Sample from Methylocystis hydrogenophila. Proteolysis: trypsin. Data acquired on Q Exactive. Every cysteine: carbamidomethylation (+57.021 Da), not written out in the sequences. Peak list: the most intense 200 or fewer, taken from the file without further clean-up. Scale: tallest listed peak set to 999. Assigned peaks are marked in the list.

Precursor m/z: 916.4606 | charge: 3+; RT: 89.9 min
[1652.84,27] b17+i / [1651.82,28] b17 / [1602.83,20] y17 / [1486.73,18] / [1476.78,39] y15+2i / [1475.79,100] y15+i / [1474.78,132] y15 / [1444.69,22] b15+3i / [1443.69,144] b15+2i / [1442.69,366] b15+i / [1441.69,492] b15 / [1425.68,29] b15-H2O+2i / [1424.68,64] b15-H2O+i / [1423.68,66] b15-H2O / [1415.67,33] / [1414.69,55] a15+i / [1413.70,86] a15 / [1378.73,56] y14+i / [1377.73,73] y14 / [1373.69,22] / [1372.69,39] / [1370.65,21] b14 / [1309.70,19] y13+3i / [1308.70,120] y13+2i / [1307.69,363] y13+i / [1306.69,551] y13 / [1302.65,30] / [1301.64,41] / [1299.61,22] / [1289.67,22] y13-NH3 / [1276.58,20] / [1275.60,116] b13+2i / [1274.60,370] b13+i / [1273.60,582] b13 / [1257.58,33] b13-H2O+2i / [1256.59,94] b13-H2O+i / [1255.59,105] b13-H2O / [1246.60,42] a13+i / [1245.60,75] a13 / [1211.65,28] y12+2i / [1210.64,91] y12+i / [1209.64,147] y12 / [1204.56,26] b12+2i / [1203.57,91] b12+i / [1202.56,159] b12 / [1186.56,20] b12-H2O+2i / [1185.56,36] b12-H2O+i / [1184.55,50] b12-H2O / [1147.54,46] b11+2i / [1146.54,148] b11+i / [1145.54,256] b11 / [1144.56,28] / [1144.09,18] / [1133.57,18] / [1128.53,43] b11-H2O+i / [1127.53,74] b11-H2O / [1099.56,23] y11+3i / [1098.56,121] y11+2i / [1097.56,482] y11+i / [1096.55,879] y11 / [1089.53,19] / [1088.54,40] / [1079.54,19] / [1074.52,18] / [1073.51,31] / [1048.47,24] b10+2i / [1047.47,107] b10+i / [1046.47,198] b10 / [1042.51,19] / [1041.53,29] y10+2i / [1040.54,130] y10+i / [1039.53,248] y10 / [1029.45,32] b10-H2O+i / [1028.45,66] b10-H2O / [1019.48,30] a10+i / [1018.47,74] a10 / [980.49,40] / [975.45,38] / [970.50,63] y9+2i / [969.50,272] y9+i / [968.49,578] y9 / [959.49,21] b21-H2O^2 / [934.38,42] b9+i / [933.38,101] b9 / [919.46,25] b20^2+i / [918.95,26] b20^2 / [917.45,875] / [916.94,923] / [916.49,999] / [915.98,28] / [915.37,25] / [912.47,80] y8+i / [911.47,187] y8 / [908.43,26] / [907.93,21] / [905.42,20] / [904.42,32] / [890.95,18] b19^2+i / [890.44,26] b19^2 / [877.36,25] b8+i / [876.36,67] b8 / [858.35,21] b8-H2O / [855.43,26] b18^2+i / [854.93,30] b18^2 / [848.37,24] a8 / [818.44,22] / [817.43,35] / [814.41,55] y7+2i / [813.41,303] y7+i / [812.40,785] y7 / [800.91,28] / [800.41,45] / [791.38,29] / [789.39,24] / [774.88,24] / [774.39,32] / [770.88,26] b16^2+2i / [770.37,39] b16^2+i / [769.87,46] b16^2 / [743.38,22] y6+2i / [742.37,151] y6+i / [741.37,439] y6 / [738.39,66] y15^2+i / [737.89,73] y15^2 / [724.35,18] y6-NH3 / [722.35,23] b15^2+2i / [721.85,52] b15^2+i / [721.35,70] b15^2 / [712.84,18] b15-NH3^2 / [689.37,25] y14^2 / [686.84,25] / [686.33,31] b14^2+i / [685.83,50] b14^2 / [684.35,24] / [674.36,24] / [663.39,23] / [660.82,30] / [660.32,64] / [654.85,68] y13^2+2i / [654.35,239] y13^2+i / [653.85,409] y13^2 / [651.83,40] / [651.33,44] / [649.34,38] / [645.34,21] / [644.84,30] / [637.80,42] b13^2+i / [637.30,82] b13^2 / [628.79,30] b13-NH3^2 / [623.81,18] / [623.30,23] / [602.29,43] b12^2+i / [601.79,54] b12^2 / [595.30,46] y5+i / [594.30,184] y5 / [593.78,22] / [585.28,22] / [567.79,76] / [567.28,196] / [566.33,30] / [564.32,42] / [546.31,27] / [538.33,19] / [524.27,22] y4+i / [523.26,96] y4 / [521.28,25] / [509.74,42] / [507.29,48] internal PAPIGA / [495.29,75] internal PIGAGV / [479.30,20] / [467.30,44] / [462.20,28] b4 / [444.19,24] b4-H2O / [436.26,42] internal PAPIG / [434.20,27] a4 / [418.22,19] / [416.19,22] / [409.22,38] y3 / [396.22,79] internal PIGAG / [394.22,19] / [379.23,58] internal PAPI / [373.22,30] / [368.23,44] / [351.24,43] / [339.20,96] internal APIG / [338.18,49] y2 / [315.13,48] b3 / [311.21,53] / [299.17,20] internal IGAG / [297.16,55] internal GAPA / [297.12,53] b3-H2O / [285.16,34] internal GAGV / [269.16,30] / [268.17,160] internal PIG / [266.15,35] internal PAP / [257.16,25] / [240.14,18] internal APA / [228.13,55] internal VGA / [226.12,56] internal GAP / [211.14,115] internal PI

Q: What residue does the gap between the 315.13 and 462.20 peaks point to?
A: Taking the difference yields 147.07, in agreement with phenylalanine (F), residue mass 147.07.

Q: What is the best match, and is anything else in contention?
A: EANFYGGHGIVGAPAPIGAGVAFANAYR (near certain, 99%)

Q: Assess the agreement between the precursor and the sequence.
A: That is an error of -0.6 ppm, since the calculated m/z is 916.4611.

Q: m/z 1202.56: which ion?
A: m/z 1202.56 represents b12, namely the first 12 residues (EANFYGGHGIVG), charge 1+.

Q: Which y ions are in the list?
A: y2, y3, y4, y5, y6, y7, y8, y9, y10, y11, y12, y13, y14, y15 and y17.

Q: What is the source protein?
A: Pyruvate dehydrogenase E1 component subunit alpha (pdhA, A0ABX6EC69, Methylocystis rosea), residues 121 to 148.